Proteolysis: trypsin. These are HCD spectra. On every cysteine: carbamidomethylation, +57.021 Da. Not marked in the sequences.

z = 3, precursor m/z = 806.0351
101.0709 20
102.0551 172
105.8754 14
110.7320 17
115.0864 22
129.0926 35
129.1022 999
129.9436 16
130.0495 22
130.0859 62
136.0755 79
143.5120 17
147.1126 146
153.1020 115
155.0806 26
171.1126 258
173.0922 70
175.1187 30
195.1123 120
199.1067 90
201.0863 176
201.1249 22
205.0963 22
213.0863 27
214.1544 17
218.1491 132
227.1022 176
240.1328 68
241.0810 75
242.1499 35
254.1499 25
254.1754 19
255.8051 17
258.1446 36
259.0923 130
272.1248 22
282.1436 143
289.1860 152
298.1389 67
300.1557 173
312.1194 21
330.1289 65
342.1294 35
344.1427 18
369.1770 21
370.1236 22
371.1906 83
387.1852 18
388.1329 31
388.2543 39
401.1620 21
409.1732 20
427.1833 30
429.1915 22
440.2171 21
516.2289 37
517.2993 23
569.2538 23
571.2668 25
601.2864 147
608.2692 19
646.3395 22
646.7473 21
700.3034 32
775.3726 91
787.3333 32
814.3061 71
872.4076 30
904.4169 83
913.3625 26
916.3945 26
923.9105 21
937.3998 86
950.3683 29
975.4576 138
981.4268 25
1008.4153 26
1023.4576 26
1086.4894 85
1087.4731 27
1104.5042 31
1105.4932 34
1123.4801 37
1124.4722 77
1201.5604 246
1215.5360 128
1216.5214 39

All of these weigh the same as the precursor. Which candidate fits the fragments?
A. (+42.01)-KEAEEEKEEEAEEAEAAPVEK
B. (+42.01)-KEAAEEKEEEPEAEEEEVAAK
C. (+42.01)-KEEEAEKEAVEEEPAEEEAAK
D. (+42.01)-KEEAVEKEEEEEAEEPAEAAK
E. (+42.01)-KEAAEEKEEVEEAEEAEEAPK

Candidate B: (+42.01)-KEAAEEKEEEPEAEEEEVAAK. The counts of b and y ions that match are 7 for A, 22 for B, 8 for C, 7 for D and 10 for E.

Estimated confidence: confident, 99%
Peak annotations: 102.0551 (immonium E); 129.1022 (y1-H2O); 130.0859 (y1-NH3); 147.1126 (y1); 171.1126 (b1); 201.1249 (y2-NH3); 218.1491 (y2); 242.1499 (internal-VAA); 272.1248 (internal-EAA); 282.1436 (b2-H2O); 289.1860 (y3); 298.1389 (internal-PEA); 300.1557 (b2); 312.1194 (internal-AEE-H2O); 330.1289 (internal-AEE); 369.1770 (internal-EEK-H2O); 370.1236 (internal-EEE-H2O); 371.1906 (b3); 387.1852 (internal-EEK); 388.1329 (internal-EEE); 388.2543 (y4); 401.1620 (internal-EAAE); 427.1833 (internal-EPEA); 516.2289 (internal-EEKE); 517.2993 (y5); 571.2668 (b5); 601.2864 (y11^2); 608.2692 (b10^2); 646.3395 (y6); 700.3034 (b6); 775.3726 (y7); 904.4169 (y8); 975.4576 (y9); 1023.4576 (y18^2); 1086.4894 (b9); 1087.4731 (y10-NH3); 1104.5042 (y10); 1123.4801 (y20^2); 1201.5604 (y11); 1215.5360 (b10)